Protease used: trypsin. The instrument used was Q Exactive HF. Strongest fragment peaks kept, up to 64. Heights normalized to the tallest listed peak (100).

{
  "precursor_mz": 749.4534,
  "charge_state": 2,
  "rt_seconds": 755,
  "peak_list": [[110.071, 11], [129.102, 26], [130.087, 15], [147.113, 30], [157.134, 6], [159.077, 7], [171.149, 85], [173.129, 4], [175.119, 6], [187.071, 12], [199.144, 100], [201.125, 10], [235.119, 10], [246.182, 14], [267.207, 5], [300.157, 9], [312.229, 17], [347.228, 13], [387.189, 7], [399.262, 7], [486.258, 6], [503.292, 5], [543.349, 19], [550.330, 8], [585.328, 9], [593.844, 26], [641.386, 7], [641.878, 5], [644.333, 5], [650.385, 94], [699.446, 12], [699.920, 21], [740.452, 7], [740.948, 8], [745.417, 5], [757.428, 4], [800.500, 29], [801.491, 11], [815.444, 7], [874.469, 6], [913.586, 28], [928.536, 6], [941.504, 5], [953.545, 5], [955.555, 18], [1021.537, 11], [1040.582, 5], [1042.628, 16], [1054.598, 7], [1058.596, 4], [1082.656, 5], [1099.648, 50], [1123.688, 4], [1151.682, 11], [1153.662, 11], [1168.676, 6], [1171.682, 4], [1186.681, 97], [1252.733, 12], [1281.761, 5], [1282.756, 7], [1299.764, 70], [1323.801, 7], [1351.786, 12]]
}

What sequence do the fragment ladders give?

Taking the precursor at m/z 749.4534 with its charge of 2+, we get a neutral mass of 1496.892 Da.

y ladder from the C-terminus, baseline water + proton = 19.018:
y1 147.113: +128.095 = K
y2 246.182: +99.069 = V
y3 347.228: +101.046 = T
y5 543.349: +196.121 = a gap (could be P + V, in either order)
y6 699.446: +156.097 = R
y7 800.500: +101.054 = T
y8 913.586: +113.086 = L/I
y9 1042.628: +129.042 = E
y10 1099.648: +57.020 = G
y11 1186.681: +87.033 = S
y12 1299.764: +113.083 = L/I
Remainder from the last y ion to MH+: 198.14 = a mass that would fit V + V

b series, N-terminal residue first, counted from a proton (1.007):
b2 199.144: +198.137 = a mass that would fit V + V
b3 312.229: +113.085 = L/I
b4 399.262: +87.033 = S
b(n) 585.328: +186.066 = a gap (could be W, or A + D, or E + G, in either order)
b(n) 955.555: +370.227 = a gap that this step does not resolve
b(n) 1151.682: +196.127 = a gap (could be P + V, in either order)
b(n) 1252.733: +101.051 = T
b(n) 1351.786: +99.053 = V
MH+ - H2O - last b ion: 128.10 = K

Reading, N- to C-terminus: <gap 198.137>LSGELTR<gap 196.127>TVK (unresolved stretches are given as masses). Mass does not tell L from I, so L stands for either.

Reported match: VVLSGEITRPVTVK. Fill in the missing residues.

Gap 198.137 -> VV (198.137)
Gap 196.127 -> PV (196.121)
Its calculated mass is 1496.893 Da, and the precursor gives 1496.892.

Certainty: 0.99
Explained peaks:
129.102	y1-H2O
130.087	y1-NH3
147.113	y1
171.149	a2
173.129	internal LS-CO
199.144	b2
201.125	internal LS
246.182	y2
300.157	internal GEI
312.229	b3
347.228	y3
387.189	internal LSGE
399.262	b4
543.349	y5
550.330	y10++
585.328	b6
593.844	y11++
641.386	y12-H2O++
641.878	y12-NH3++
650.385	y12++
699.446	y6
699.920	y13++
740.452	p-H2O++
740.948	p-NH3++
800.500	y7
913.586	y8
955.555	b9
1042.628	y9
1099.648	y10
1123.688	a11
1151.682	b11
1168.676	y11-H2O
1186.681	y11
1252.733	b12
1281.761	y12-H2O
1282.756	y12-H2O isotope
1299.764	y12
1323.801	a13
1351.786	b13
Another precursor seems to contribute: DAEAHAEEDKKFEELVQTR/3 at m/z 749.03, with y1 175.119, b2 187.071, y4 503.292, y6 745.417, y7 874.469, y8 1021.537